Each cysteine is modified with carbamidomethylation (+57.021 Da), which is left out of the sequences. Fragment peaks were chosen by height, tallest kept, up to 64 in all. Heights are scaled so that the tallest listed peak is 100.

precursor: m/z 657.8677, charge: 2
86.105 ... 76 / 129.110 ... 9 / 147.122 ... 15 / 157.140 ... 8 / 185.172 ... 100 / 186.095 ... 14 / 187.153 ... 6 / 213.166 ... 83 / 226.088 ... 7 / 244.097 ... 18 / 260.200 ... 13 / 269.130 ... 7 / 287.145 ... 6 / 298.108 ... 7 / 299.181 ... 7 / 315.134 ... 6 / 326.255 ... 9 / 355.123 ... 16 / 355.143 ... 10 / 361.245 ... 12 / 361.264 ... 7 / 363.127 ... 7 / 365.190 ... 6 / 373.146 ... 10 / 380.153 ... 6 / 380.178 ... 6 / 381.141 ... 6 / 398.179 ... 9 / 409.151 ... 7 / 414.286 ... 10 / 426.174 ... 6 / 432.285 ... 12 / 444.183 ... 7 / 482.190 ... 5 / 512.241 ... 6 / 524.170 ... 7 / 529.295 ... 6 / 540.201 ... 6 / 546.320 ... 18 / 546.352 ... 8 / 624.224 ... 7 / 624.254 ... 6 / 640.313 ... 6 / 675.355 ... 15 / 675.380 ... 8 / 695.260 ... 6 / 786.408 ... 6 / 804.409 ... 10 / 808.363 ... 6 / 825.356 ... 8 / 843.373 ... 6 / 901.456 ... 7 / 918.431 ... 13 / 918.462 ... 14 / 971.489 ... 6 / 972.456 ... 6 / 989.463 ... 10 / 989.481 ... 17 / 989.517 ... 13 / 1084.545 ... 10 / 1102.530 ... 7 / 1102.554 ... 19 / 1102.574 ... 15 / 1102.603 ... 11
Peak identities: {"546.320": "y5", "989.481": "y9", "675.355": "y6", "1102.574": "y10", "918.462": "y8", "260.200": "y2", "432.285": "y4", "361.245": "y3", "804.409": "y7", "1084.545": "y10-H2O", "529.295": "y5-NH3", "971.489": "y9-H2O", "786.408": "y7-H2O", "972.456": "y9-NH3"}
Possible peptides:
#1 IVLANEENATLK 0.99
Modified residues: none
Monoisotopic mass: 1313.7191 Da
Intensity explained: 20%
Bonds covered: 9 of 11
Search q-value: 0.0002
From protein: Trigger factor (tig, P56420)
Location: 259-270
Order taken from the database: I1-V2, L11-K12

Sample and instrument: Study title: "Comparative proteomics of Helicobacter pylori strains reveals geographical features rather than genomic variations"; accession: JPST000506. Sample conditions: organism: Helicobacter pylori. The proteins were cleaved with trypsin.